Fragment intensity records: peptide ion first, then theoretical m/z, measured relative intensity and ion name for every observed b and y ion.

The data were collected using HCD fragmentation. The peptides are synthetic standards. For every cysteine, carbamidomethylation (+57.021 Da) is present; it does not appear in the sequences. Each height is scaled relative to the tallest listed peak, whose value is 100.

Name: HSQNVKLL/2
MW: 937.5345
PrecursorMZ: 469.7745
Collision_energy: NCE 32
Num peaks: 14
132.102 5 y(1)
225.098 21 b(2)
234.104 2 b(4)^2
245.186 27 y(2)
347.685 2 b(6)^2
353.157 7 b(3)
373.281 11 y(3)
404.227 49 b(7)^2
467.200 38 b(4)
566.268 100 b(5)
694.363 25 b(6)
714.451 1 y(6)
801.483 7 y(7)
807.447 2 b(7)

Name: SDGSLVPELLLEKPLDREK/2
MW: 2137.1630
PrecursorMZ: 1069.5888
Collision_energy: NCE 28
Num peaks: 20
347.120 6 b(4)
460.204 20 b(5)
547.283 2 y(4)
559.272 17 b(6)
757.420 24 y(6)
790.456 66 y(13)^2
839.991 12 y(14)^2
885.515 12 y(7)
898.452 4 b(9)
940.049 3 y(16)^2
968.559 26 y(17)^2
996.536 2 b(18)^2
1011.536 4 b(10)
1014.558 10 y(8)
1127.642 11 y(9)
1240.726 10 y(10)
1253.662 4 b(12)
1353.810 5 y(11)
1579.905 100 y(13)
1706.921 3 b(16)

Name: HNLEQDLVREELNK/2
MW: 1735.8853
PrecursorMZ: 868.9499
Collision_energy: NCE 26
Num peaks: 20
252.109 81 b(2)
261.156 31 y(2)
365.193 12 b(3)
374.240 23 y(3)
494.236 31 b(4)
737.321 42 b(6)
738.876 15 b(12)^2
788.426 38 y(6)
795.897 100 b(13)^2
800.420 100 y(13)^2
850.405 35 b(7)
887.495 12 y(7)
949.474 15 b(8)
1000.579 46 y(8)
1115.605 12 y(9)
1243.664 15 y(10)
1363.660 27 b(11)
1372.707 27 y(11)
1476.744 12 b(12)
1485.791 42 y(12)

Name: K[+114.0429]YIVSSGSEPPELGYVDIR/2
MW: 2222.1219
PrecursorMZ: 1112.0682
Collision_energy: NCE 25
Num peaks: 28
175.119 6 y(1)
288.203 22 y(2)
403.230 6 y(3)
406.208 10 b(2)
502.298 4 y(4)
519.293 29 b(3)
618.361 34 b(4)
665.362 3 y(5)
705.393 10 b(5)
722.383 14 y(6)
792.425 9 b(6)
835.467 7 y(7)
849.446 4 b(7)
936.479 8 b(8)
1061.563 7 y(9)
1065.521 56 b(9)
1158.615 100 y(10)
1162.574 3 b(10)
1287.658 7 y(11)
1374.690 6 y(12)
1388.669 2 b(12)
1431.711 14 y(13)
1501.753 5 b(13)
1518.743 13 y(14)
1605.776 30 y(15)
1704.844 16 y(16)
1817.928 5 y(17)
1935.933 2 b(17)

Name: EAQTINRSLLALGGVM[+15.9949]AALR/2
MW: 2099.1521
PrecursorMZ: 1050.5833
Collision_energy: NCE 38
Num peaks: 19
175.119 100 y(1)
288.203 12 y(2)
329.146 17 b(3)
359.240 6 y(3)
430.193 18 b(4)
430.277 20 y(4)
543.277 3 b(5)
563.814 6 b(10)^2
599.333 13 b(11)^2
813.421 15 b(7)
900.453 5 b(8)
903.508 4 y(9)
974.545 5 y(10)
1013.537 12 b(9)
1126.621 15 b(10)
1197.659 22 b(11)
1310.743 6 b(12)
1367.764 6 b(13)
1424.786 5 b(14)

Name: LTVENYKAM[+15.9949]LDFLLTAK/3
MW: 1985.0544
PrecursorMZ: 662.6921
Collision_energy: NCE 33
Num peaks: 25
147.113 43 y(1)
215.139 100 b(2)
218.150 48 y(2)
314.207 2 b(3)
319.198 81 y(3)
432.282 49 y(4)
443.250 4 b(4)
545.366 21 y(5)
633.860 44 y(11)^2
647.821 3 b(11)^2
692.434 45 y(6)
715.392 37 y(12)^2
772.413 53 y(13)^2
777.897 4 b(13)^2
807.461 38 y(7)
836.934 73 y(14)^2
886.469 54 y(15)^2
919.488 4 b(8)
920.545 35 y(8)
936.992 39 y(16)^2
1066.524 4 b(9)
1067.581 29 y(9)
1138.618 61 y(10)
1266.713 19 y(11)
1429.776 5 y(12)

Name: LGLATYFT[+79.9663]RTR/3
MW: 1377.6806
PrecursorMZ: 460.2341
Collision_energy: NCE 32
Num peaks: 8
171.113 100 b(2)
175.119 54 y(1)
276.167 13 y(2)
284.197 23 b(3)
432.268 12 y(3)
512.734 27 y(7)^2
548.253 35 y(8)^2
633.306 53 y(10)^2

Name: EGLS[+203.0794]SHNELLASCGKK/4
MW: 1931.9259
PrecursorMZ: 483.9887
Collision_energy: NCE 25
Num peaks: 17
147.113 3 y(1)
187.071 8 b(2)
290.150 6 y(5)^2
300.155 2 b(3)
325.668 18 y(6)^2
332.229 5 y(3)
382.210 26 y(7)^2
438.752 6 y(8)^2
492.260 9 y(4)
560.295 3 y(10)^2
579.292 50 y(5)
628.824 15 y(11)^2
650.329 100 y(6)
672.340 21 y(12)^2
677.299 16 b(5)
763.413 61 y(7)
876.497 7 y(8)

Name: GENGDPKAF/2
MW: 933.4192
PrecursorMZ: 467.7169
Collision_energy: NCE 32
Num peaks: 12
166.086 27 y(1)
187.071 36 b(2)
231.639 4 y(4)^2
237.123 6 y(2)
301.114 2 b(3)
365.218 9 y(3)
462.271 100 y(4)
473.163 1 b(5)
577.298 3 y(5)
634.320 12 y(6)
748.362 21 y(7)
769.348 3 b(8)

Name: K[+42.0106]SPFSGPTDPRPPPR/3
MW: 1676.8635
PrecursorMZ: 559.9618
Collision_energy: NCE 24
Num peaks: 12
258.145 22 b(2)
360.219 69 y(6)^2
502.266 2 b(4)
516.783 2 y(9)^2
545.294 6 y(10)^2
588.810 9 y(11)^2
589.298 3 b(5)
662.344 4 y(12)^2
710.870 100 y(13)^2
719.431 10 y(6)
754.386 8 y(14)^2
959.447 9 b(9)

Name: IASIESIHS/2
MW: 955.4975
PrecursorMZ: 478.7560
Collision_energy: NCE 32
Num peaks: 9
185.128 50 b(2)
243.109 100 y(2)
272.160 11 b(3)
356.193 8 y(3)
443.225 20 y(4)
572.267 39 y(5)
685.352 20 y(6)
772.384 68 y(7)
843.421 45 y(8)

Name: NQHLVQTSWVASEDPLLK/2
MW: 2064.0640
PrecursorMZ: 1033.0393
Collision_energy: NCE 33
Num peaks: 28
147.113 8 y(1)
243.109 6 b(2)
260.197 22 y(2)
373.281 5 y(3)
380.168 63 b(3)
470.334 100 y(4)
493.252 47 b(4)
585.361 12 y(5)
592.320 35 b(5)
714.403 5 y(6)
720.379 12 b(6)
801.435 11 y(7)
821.426 6 b(7)
872.472 22 y(8)
903.444 2 b(16)^2
908.458 7 b(8)
911.989 14 y(16)^2
971.541 13 y(9)
1094.538 5 b(9)
1157.620 5 y(10)
1193.606 12 b(10)
1244.652 12 y(11)
1264.643 5 b(11)
1345.700 14 y(12)
1473.758 14 y(13)
1572.827 15 y(14)
1595.745 7 b(14)
1685.911 8 y(15)

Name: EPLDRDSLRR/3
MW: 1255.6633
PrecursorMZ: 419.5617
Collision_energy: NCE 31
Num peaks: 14
175.119 24 y(1)
222.656 2 y(3)^2
266.172 100 y(4)^2
306.161 1 b(5)^2
323.685 8 y(5)^2
331.220 1 y(2)
401.736 6 y(6)^2
459.249 3 y(7)^2
515.791 6 y(8)^2
531.336 1 y(4)
541.783 12 b(9)^2
564.318 4 y(9)^2
611.315 6 b(5)
726.342 5 b(6)

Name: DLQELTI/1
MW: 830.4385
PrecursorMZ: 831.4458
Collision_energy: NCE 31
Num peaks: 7
132.102 16 y(1)
229.118 42 b(2)
233.150 58 y(2)
357.177 100 b(3)
486.219 26 b(4)
599.304 32 b(5)
700.351 21 b(6)